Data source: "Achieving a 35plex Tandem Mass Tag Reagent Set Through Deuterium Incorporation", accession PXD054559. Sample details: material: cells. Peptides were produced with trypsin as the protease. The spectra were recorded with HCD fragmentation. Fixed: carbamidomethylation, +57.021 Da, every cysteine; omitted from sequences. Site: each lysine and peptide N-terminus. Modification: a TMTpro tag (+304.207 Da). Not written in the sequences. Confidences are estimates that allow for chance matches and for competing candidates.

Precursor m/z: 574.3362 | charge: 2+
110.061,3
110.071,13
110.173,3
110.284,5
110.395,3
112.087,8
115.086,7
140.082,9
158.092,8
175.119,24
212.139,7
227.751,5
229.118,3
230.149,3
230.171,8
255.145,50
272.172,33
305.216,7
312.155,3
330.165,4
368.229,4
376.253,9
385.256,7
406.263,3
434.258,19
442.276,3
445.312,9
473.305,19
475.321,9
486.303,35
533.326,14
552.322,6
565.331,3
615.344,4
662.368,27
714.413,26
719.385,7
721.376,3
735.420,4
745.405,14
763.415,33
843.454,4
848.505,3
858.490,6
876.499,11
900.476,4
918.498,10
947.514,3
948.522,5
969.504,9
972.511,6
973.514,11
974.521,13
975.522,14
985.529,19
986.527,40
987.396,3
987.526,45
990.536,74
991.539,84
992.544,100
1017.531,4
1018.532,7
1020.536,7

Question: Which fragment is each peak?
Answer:
112.087 Imm-R-NH3
158.092 y1-NH3
175.119 y1
255.145 y2-NH3
272.172 y2
305.216 whole tag
312.155 internal VET-H2O
330.165 internal VET
368.229 y3-NH3
385.256 y3
406.263 a1
434.258 b1
486.303 y4
533.326 b2
565.331 precursor-H2O++
615.344 y5
662.368 b3
714.413 y6
735.420 a4
745.405 b4-H2O
763.415 b4
848.505 a5
858.490 b5-H2O
876.499 b5

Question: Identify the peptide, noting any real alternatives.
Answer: EVETLPR
Match confidence: 99%

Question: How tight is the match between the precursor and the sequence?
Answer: The calculated m/z comes out at 574.3357, for an error of +0.8 ppm.

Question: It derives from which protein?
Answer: Utrophin (UTRN, P46939), residues 265 to 271.